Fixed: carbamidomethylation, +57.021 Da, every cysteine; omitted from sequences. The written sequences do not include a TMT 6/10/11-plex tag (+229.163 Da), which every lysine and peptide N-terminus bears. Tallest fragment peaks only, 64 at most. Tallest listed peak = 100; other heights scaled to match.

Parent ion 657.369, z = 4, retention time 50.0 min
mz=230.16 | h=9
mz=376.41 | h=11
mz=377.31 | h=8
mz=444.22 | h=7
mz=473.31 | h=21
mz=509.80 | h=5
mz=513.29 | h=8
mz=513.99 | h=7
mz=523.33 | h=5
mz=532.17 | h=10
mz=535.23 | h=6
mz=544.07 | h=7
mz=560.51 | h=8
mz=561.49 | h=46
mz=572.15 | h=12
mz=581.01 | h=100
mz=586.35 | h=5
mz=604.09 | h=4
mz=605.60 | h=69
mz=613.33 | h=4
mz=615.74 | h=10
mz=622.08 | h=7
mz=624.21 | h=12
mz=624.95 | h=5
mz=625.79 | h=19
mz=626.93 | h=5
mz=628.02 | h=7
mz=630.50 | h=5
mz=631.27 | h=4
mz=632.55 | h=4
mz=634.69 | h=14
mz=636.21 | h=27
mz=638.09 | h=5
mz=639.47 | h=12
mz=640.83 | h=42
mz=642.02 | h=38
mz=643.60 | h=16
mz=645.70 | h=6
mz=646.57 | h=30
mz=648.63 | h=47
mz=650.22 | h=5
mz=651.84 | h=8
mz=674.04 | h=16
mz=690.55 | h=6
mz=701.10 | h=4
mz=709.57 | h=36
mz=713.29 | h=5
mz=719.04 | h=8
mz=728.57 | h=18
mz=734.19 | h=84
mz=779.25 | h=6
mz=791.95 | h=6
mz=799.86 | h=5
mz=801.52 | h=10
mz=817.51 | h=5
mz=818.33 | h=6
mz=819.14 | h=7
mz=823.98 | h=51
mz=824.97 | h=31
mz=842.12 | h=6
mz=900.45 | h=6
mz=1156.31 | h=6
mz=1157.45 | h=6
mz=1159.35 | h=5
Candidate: VDRETNTDSVAPSPTVVRPK [0.99]
Formula: C107[13C]8H194N30[15N]2O37; Monoisotopic mass: 2625.4492 Da; Protein: Protein KIBRA (Wwc1, Q5SXA9); Taxon: Mus musculus; Measured neutral mass: 2625.447 Da
Fragment ions:
  581.01 b8²⁺
  734.19 y12²⁺
  605.60 y9²⁺
  640.83 y10²⁺
  709.57 b11²⁺
  473.31 y2
  728.57 y4
  674.04 b10²⁺
  624.21 b9²⁺
  376.41 y1
  801.52 b13²⁺
  719.04 b18³⁺
  513.29 y7²⁺
  444.22 b2
  690.55 y11²⁺
  900.45 b15²⁺
  842.12 y14²⁺
  523.33 b7²⁺

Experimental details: The biological material was derived from Mus musculus. Sample conditions: strain: C57BL/6J background; material: hippocampus; time: postnatal day 20; extract: total proteome (phospho-enrichment flow-through), high-pH reversed-phase fraction; tmt mix: 5 control and 5 Ndr1/2 double knockout hippocampi; fraction: high-pH fraction 4. The proteins were cleaved with trypsin. For these measurements the instrument was Orbitrap Eclipse and fragmentation was done by CID. MS2 resolution: low (0.5 m/z tolerance).